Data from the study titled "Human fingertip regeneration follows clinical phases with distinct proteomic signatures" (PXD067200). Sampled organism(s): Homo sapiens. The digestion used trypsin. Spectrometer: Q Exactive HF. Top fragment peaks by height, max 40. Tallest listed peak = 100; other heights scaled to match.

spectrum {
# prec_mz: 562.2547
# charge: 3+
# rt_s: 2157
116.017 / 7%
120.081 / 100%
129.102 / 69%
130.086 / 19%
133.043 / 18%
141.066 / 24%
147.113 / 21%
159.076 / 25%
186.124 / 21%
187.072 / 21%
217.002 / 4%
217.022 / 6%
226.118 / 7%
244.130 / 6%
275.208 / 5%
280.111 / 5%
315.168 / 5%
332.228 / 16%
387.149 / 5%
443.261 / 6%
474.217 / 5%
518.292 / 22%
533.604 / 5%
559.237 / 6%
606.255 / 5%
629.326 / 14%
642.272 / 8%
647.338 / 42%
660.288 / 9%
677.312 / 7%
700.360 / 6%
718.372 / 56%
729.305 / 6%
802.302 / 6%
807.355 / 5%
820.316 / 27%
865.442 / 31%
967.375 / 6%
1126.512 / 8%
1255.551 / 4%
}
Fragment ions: [(147.113, "y1 +K"), (275.208, "y2 +K"), (332.228, "y3 +G"), (518.292, "y4 +E[Carbamidomethyl]"), (647.338, "y5 +E"), (718.372, "y6 +A"), (865.442, "y7 +F"), (1126.512, "y9 +TC[Carbamidomethyl]"), (1255.551, "y10 +E"), (807.355, "y13(2+) +DDK"), (187.072, "b2 +AD"), (559.237, "b5 +DKE"), (660.288, "b6 +T"), (820.316, "b7 +C[Carbamidomethyl]"), (967.375, "b8 +F"), (129.102, "y1-H2O"), (130.086, "y1-NH3"), (629.326, "y5-H2O"), (315.168, "y5-H2O(2+)"), (700.360, "y6-H2O"), (642.272, "b6-H2O"), (802.302, "b7-H2O"), (159.076, "a2"), (186.124, "int. GK"), (244.130, "int. DK"), (387.149, "int. AEE[Carbamidomethyl]"), (474.217, "int. DKET"), (120.081, "immonium F"), (133.043, "immonium C(cam)")]
Peptide: ADDKETC[Carbamidomethyl]FAEE[Carbamidomethyl]GKK
Conf.: fair, 70%
Not ruled out: ADDKETC[Carbamidomethyl]FAE[Carbamidomethyl]EGKK [speculative, 15%]; something else [speculative, 15%]
Too few site-determining ions to place the modification firmly.
Protein match: Albumin (ALB, P02768)
Location: 585-598
Species: Homo sapiens
Precursor neutral mass: 1683.742 Da